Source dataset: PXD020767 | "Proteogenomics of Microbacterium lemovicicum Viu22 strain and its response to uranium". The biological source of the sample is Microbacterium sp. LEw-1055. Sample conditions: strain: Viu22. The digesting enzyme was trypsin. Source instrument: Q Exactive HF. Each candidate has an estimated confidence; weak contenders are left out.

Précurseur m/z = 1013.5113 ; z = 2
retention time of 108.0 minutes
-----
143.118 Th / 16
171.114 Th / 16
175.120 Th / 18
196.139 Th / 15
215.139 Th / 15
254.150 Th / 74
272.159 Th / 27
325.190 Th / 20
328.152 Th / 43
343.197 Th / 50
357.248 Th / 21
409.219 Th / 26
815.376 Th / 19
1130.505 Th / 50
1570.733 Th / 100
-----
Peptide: LTGIAPTEITDVFGSDAYR
Conf.: fairly confident
Elemental formula: C90H140N22O31 | Mass error: +1.3 ppm | Intensity explained: 89% | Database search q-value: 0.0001 | Order taken from the database: L1-T2, I4-A5, P6-I9, T10-V12, F13-D16, A17-Y18
Assigned peaks: int. GI-CO (143.118), int. GI (171.114), y1 (175.120), b2 (215.139), b3-H2O (254.150), b3 (272.159), int. PTE (328.152), int. TGIA (343.197), y3 (409.219), y7 (815.376), y10 (1130.505), y14 (1570.733)